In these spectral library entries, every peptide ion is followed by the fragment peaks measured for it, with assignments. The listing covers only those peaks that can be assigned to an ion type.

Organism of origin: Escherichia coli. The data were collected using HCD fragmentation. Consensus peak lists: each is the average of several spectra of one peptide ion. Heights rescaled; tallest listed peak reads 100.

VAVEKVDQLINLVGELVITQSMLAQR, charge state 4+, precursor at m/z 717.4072
197.13	15	internal IT-H2O
201.12	18	internal VE-CO
215.14	39	internal IT
229.12	12	internal VE
230.11	13	internal TQ
243.13	43	internal EL
313.19	10	internal LAQ
374.21	24	y3+
487.29	21	y4+
605.34	17	b11++
618.34	44	y5+
661.88	17	b12++
705.37	94	y6+
833.43	65	y7+
834.42	14	y7+ 13C
869.46	15	b8+
934.47	100	y8+
965.53	15	b9-NH3+
982.55	56	b9+
1047.56	83	y9+
1095.64	22	b10+
1146.62	41	y10+
1445.77	21	y13+
Confidence in the match: very high

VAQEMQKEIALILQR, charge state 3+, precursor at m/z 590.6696
143.12	43	a2+
171.11	35	b2+
175.12	39	y1+
200.10	11	internal AQ
230.12	8	internal QE-CO
258.11	10	internal QE
260.11	9	internal MQ
286.15	10	y2-NH3+
299.17	12	b3+
303.18	23	y2+
329.15	8	internal AQE
399.24	8	y3-NH3+
416.26	81	y3+
428.22	8	b4+
442.27	8	internal KEIA
472.73	14	b8++
529.35	86	y4+
559.26	7	b5+
642.43	75	y5+
671.90	7	y11++
687.32	10	b6+
713.47	100	y6+
727.42	6	y12-H2O++
736.42	12	y12++
791.45	15	y13-H2O++
791.94	26	y13-NH3++
800.45	13	y13++
815.41	7	b7+
826.56	32	y7+
827.57	11	y7+ 13C
835.97	29	y14++
926.45	8	b8-H2O+
944.46	42	b8+
955.60	31	y8+
1057.54	8	b9+
1083.70	16	y9+
1128.58	14	b10+
1211.76	6	y10+
Confidence in the match: very high

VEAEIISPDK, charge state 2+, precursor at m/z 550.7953
129.10	44	y1-H2O+
130.09	19	y1-NH3+
147.11	34	y1+
157.10	6	internal SP-CO
185.09	8	internal SP
199.18	9	internal II-CO
201.12	100	a2+
213.09	8	internal PD
215.14	9	internal EI-CO
225.12	6	internal EI-H2O
227.18	6	internal II
229.12	70	b2+
230.12	8	b2+ 13C
243.13	7	internal EI
244.13	8	y2-H2O+
262.14	20	y2+
300.16	14	b3+
314.17	15	internal AEI
330.13	7	internal EAE
341.18	7	y3-H2O+
359.19	66	y3+
401.20	7	a4+
428.21	6	y4-H2O+
429.20	8	b4+
446.22	54	y4+
559.31	22	y5+
672.39	20	y6+
801.44	13	y7+
872.47	51	y8+
1001.51	13	y9+
Confidence in the match: very high